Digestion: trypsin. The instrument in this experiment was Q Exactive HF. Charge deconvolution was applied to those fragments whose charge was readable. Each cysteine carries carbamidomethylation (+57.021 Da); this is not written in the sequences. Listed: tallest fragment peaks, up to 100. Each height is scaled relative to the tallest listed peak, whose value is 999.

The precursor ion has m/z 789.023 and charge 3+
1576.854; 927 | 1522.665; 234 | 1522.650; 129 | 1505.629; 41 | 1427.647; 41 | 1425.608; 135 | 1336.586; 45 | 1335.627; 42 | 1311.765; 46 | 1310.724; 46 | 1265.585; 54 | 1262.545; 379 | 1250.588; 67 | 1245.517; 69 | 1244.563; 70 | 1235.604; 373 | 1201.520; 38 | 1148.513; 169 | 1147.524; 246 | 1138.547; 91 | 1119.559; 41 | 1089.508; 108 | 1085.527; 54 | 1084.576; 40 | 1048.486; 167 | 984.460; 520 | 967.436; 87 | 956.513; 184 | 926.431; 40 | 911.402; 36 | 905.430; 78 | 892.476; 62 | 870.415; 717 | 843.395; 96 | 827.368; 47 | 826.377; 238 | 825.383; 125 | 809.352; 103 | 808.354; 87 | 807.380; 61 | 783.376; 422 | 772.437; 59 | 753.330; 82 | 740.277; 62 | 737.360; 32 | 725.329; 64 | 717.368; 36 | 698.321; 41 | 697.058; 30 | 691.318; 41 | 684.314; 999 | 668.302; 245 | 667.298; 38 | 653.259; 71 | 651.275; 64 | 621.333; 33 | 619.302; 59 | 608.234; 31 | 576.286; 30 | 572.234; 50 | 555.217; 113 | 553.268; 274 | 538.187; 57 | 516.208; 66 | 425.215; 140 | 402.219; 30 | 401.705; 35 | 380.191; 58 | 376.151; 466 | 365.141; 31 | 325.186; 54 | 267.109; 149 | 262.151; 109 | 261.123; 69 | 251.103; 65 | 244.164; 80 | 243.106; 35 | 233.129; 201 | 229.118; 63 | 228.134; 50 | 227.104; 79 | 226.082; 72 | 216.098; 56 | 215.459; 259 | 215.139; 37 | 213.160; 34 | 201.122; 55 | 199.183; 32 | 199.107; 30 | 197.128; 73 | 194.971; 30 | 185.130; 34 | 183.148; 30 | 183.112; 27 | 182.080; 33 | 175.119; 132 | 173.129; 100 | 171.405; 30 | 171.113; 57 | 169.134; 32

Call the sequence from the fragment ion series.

At charge 3+, a precursor m/z of 789.023 gives a neutral mass of 2364.047 Da.

Reading the y ions from the C-terminus, with water plus a proton (19.018) as the start:
y1 175.119: +156.101 = R
y2 262.151: +87.032 = S
y3 425.215: +163.064 = Y
y4 553.268: +128.053 = Q
y5 684.314: +131.046 = M
y6 783.376: +99.062 = V
y7 870.415: +87.039 = S
y8 984.460: +114.045 = N
y9 1147.524: +163.064 = Y
y10 1262.545: +115.021 = D
y11 1425.608: +163.063 = Y
y12 1522.665: +97.057 = P
Spacing between the final y ion and MH+: 842.39 = a stretch that the mass alone does not identify

b fragments, read from the N-terminus, starting with one proton (1.007):
b2 243.106: +242.099 = tentatively N + Q, order unknown
b? 572.234: +329.128 = a stretch that the mass alone does not identify
b? 843.395: +271.161 = a stretch that the mass alone does not identify

Combined: [gap 242.099][gap 329.128][gap 271.161]PYDYNSVMQYSR. These steps give only the mass of each gap.

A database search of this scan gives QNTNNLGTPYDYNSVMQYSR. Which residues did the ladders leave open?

QN weighs 242.102, for the gap of 242.099.
TNN weighs 329.134, for the gap of 329.128.
LGT weighs 271.153, for the gap of 271.161.
Its calculated mass is 2364.044 Da, and the precursor gives 2364.047.

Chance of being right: 0.99
Annotated peaks:
- y5, 684.314
- y7, 870.415
- y8, 984.460
- int. PYD, 376.151
- y6, 783.376
- y10, 1262.545
- y4, 553.268
- y9, 1147.524
- b6-NH3, 668.302
- b8-NH3, 826.377
- y12, 1522.665
- int. PY-CO, 233.129
- y3, 425.215
- y11, 1425.608
- y1, 175.119
- b8-H2O, 825.383
- b5-NH3, 555.217
- y2, 262.151
- b8, 843.395
- y8-NH3, 967.436
- y12-NH3^2, 753.330
- b2-NH3, 226.082
- int. PYDYN, 653.259
- y10-NH3, 1245.517
- int. PY, 261.123
- int. YS, 251.103
- b7-NH3, 725.329
- int. LG, 171.113
- int. NT, 216.098
- int. NL, 228.134
- b5, 572.234
- y12-NH3, 1505.629
- b11-NH3, 1201.520
- b2, 243.106
- int. TP, 199.107